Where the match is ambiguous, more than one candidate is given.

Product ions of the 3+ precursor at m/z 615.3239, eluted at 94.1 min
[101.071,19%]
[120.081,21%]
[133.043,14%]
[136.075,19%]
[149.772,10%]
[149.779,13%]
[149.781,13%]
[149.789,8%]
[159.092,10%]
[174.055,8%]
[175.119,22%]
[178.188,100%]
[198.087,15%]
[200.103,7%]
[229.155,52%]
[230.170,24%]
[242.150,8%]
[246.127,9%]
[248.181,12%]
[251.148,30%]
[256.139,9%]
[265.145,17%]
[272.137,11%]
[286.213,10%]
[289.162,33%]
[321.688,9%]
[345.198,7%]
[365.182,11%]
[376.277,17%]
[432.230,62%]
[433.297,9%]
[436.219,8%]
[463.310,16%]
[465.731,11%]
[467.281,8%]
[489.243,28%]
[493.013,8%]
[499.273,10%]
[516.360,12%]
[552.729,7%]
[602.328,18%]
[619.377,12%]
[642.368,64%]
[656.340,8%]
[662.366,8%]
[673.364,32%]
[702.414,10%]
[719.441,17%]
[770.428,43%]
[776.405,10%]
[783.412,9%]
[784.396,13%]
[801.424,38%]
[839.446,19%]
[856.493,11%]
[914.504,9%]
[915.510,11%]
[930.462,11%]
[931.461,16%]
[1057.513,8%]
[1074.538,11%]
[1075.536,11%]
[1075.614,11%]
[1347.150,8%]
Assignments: y1 +R (175.119), y2 +N (289.162), y4 +AE (489.243), y5 +I (602.328), y6 +A (673.364), y7 +Q (801.424), y8 +I (914.504), y9 +C(+57.02) (1074.538), b1 +(+229.16)-D (345.198), b2 +S (432.230), b4 +PI (642.368), b5 +Q (770.428), b6 +C(+57.02) (930.462), y2-NH3 (272.137), y6-NH3 (656.340), y7-H2O (783.412), y7-NH3 (784.396), y9-NH3 (1057.513), imm. Q (101.071), imm. C(cam) (133.043), tag ion (230.170), y9 M+1 (1075.536)
Leading candidate: (+229.16)-DSPIQC(+57.02)IQAIAENR
Match probability: 99%
PTMs: a TMT 6/10/11-plex tag on the N-terminus and carbamidomethylation on C6 | Elemental formula: C74[13C]4H131N22[15N]O26S | Theoretical neutral mass: 1842.9461 Da | Intensity explained: 44% | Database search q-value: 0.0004 | Source protein: Lactotransferrin (LTF, P02788) | Protein positions: 59-72 | Protein's organism: Homo sapiens | Precursor neutral mass: 1842.950 Da

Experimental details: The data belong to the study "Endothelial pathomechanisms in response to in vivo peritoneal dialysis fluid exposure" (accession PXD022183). Sampled organism(s): Homo sapiens. The peptides result from digestion with trypsin. The peptide ions were fragmented by HCD; the mass spectrometer was Q Exactive.